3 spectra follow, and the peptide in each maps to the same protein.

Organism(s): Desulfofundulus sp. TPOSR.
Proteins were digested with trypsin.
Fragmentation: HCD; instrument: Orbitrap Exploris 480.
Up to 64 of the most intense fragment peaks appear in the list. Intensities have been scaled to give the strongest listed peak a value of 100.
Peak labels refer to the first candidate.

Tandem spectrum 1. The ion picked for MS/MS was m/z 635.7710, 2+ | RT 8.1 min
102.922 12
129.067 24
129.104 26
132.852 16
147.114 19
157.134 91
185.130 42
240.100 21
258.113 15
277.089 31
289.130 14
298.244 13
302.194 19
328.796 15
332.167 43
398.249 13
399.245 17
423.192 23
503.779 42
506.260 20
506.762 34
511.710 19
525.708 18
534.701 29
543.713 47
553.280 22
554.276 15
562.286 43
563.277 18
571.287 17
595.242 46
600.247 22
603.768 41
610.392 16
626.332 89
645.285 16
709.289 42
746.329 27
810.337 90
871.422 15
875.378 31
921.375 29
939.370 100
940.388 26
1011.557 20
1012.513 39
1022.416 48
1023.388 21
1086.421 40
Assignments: 129.104: y1-H2O | 147.114: y1 | 157.134: a2 | 185.130: b2 | 277.089: internal-M(ox)E | 332.167: b3 | 423.192: y3 | 511.710: y9-CH4SO 2+ | 534.701: y9-H2O 2+ | 543.713: y9 2+ | 595.242: y5 | 600.247: y10 2+ | 645.285: y6-CH4SO | 709.289: y6 | 810.337: y7 | 875.378: y8-CH4SO | 921.375: y8-H2O | 939.370: y8 | 1022.416: y9-CH4SO | 1086.421: y9
Possible sequences:
* ALM(ox)ETNGDM(ox)EK: very strong

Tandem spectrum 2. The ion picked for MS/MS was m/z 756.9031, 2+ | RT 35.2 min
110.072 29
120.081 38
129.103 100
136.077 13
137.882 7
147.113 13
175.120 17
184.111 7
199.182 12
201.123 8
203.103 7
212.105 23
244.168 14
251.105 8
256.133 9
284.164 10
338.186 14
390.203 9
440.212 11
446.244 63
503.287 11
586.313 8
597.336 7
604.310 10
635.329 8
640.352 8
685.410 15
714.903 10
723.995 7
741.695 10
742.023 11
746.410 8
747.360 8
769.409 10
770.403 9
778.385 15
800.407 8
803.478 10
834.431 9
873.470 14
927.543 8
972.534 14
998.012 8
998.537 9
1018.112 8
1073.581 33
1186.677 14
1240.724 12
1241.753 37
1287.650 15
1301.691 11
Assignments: 129.103: y1-H2O | 147.113: y1 | 184.111: a2 | 212.105: b2 | 390.203: y3 | 440.212: b4 | 503.287: y4 | 873.470: y7 | 972.534: y8 | 1073.581: y9 | 1186.677: y10 | 1301.691: y11
Possible sequences:
* NPDITVQELLNEK: very strong

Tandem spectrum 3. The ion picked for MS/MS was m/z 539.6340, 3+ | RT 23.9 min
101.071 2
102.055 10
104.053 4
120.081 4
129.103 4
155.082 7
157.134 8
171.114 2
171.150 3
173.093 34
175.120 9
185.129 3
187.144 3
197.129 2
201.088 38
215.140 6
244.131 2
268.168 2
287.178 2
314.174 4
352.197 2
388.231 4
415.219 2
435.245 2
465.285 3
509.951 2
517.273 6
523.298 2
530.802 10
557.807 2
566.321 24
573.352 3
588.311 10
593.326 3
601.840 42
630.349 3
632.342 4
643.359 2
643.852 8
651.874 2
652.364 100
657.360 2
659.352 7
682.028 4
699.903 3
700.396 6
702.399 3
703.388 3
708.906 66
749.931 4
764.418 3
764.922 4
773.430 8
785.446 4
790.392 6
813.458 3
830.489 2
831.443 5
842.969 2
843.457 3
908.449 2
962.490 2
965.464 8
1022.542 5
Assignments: 102.055: imm E | 104.053: imm M | 173.093: a2 | 175.120: y1 | 187.144: internal-IT-CO | 197.129: internal-IT-H2O | 201.088: b2 | 215.140: internal-IT | 244.131: internal-TAA | 287.178: y4 2+ | 314.174: b3 | 415.219: b4 | 435.245: y11 3+ | 465.285: y7 2+ | 530.802: y8 2+ | 557.807: y9-NH3 2+ | 566.321: y9 2+ | 573.352: y4 | 593.326: y10-NH3 2+ | 601.840: y10 2+ | 643.359: y11-H2O 2+ | 643.852: y11-NH3 2+ | 652.364: y11 2+ | 699.903: y12-H2O 2+ | 700.396: y12-NH3 2+ | 702.399: y5 | 708.906: y12 2+ | 764.418: y13-H2O 2+ | 764.922: y13-NH3 2+ | 773.430: y13 2+ | 813.458: y6-NH3 | 830.489: y6
Possible sequences:
* AEITAAMVKELRER: very strong

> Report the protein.
Elongation factor Ts (tsf, A0A1M6B2X9, Desulfofundulus thermosubterraneus).

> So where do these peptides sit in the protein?
AEITAAMVKELRER (2-15), ALMETNGDMEK (26-36), NPDITVQELLNEK (166-178).

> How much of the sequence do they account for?
38 of the 217 residues, or 18%.